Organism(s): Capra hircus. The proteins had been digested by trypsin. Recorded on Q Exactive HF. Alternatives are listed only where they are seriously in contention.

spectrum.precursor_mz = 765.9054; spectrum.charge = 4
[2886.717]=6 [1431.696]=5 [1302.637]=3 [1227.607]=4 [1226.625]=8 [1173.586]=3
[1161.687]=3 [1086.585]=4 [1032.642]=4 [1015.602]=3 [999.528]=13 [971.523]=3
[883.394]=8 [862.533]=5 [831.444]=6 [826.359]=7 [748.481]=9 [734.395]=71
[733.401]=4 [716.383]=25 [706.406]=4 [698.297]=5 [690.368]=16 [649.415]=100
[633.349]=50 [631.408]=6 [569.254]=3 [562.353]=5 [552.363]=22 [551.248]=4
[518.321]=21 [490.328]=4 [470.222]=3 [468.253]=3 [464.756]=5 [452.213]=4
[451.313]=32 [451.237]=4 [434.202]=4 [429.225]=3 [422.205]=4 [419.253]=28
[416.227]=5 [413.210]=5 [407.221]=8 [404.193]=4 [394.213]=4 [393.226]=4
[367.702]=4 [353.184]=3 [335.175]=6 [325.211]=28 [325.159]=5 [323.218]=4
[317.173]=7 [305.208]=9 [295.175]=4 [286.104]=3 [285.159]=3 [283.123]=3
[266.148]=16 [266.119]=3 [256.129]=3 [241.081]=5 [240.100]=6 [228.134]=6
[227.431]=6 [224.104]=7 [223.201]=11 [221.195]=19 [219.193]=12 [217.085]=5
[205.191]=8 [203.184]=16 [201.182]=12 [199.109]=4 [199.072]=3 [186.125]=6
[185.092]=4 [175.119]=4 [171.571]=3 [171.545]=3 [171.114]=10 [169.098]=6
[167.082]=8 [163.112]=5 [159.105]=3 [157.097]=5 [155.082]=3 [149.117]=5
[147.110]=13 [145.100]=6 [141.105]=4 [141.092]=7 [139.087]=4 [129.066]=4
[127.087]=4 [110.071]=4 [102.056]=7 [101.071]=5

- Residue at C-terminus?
  K, lysine.

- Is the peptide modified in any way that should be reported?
  Yes. Modification(s): an iTRAQ 8-plex tag on the N-terminus and an iTRAQ 8-plex tag on K24.

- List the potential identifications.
  - [+304.2054]-NVDTPPASSEEQGPSVEGLNVPTK[+304.2054] (prob. 0.99)

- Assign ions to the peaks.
  101.071	imm. Q
102.056	imm. E
127.087	internal GP-CO
155.082	internal GP
157.097	internal PS-CO
167.082	internal PS-H2O
169.098	internal PA
171.114	internal GL
185.092	internal PS
228.134	internal LN
256.129	internal PAS
266.148	internal PPA
325.211	y3^2+
419.253	b1
451.313	y1
470.222	internal PSVEG
490.328	a2
518.321	b2
552.363	y2
569.254	internal PPASSE
631.408	y3-H2O
633.349	b3
649.415	y3
716.383	b4-H2O
734.395	b4
748.481	y4
831.444	b5
862.533	y5
999.528	b7
1015.602	y7-NH3
1032.642	y7
1086.585	b8
1161.687	y8
1173.586	b9
1302.637	b10
1431.696	b11

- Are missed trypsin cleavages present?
  Zero.